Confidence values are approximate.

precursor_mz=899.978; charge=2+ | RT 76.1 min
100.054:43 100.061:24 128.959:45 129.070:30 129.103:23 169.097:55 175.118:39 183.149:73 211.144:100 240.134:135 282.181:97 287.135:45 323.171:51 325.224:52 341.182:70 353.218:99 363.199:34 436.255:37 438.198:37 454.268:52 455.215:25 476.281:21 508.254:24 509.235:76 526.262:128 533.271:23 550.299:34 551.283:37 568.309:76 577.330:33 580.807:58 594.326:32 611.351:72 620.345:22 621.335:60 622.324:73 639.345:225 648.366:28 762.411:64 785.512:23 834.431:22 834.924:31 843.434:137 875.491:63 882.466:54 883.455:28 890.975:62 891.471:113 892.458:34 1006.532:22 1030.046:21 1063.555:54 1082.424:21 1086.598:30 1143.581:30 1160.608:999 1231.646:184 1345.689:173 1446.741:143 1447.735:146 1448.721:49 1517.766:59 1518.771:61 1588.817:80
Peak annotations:
y1 175.12
y3 363.20
y4 476.28
y5 577.33
y6 648.37
y7 762.41
y8 875.49
y9 1006.53
y10 1063.56
y11 1160.61
y11++ 580.81
y12 1231.65
y13 1345.69
y14 1446.74
y15 1517.77
y16 1588.82
y17++ 843.43
b2 211.14
b3 282.18
b4 353.22
b5 454.27
b6 568.31
b7 639.35
y11-NH3 1143.58
y17-H2O++ 834.43
y17-NH3++ 834.92
b5-H2O 436.26
b6-H2O 550.30
b6-NH3 551.28
b7-H2O 621.34
b7-NH3 622.32
a2 183.15
a4 325.22
a7 611.35
precursor-H2O++ 890.98
precursor-NH3++ 891.47
int. PA 169.10
int. PAA 240.13
int. ATN 287.14
int. PAAT 341.18
int. PAATNA 526.26
y14 isotope 1447.74
y15 isotope 1518.77
Proposed peptides: {"LPAATNAPGMLNATLTSR": "99%"}
Modified residues: none
Monoisotopic mass: 1797.9407 Da
Intensity explained: 85%
Cleavages seen: 16 of 17
Measured neutral mass: 1797.941 Da

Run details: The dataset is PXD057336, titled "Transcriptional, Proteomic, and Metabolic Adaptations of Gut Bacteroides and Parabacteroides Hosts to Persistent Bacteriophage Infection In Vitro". The enzyme used for digestion was trypsin. How were the spectra acquired? On Orbitrap Exploris 480, using HCD.